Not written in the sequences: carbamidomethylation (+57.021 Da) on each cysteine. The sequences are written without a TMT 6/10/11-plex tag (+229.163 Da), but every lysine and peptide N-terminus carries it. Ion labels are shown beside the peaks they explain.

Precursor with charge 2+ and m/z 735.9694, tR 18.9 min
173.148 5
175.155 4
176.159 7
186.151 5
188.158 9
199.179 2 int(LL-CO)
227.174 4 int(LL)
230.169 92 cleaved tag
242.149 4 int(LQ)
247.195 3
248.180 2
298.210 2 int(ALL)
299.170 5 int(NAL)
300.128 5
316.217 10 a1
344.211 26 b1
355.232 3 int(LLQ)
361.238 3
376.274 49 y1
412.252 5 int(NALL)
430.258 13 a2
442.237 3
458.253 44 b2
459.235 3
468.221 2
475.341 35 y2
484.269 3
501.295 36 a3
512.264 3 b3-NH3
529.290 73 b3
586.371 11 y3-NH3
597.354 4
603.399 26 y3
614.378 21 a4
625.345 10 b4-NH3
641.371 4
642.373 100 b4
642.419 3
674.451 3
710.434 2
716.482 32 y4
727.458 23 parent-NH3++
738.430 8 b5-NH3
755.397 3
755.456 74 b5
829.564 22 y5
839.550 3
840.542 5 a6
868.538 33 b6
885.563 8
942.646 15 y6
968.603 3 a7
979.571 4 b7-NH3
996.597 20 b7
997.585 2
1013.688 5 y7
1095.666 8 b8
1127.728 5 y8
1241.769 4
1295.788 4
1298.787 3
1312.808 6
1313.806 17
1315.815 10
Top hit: NNALLLQVK (near certain, 99%)
Molecular formula: C61[13C]8H121N15[15N]2O17
Matched intensity: 86%
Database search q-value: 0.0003

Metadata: Proteolytic enzyme: trypsin. Fragmentation was carried out by HCD.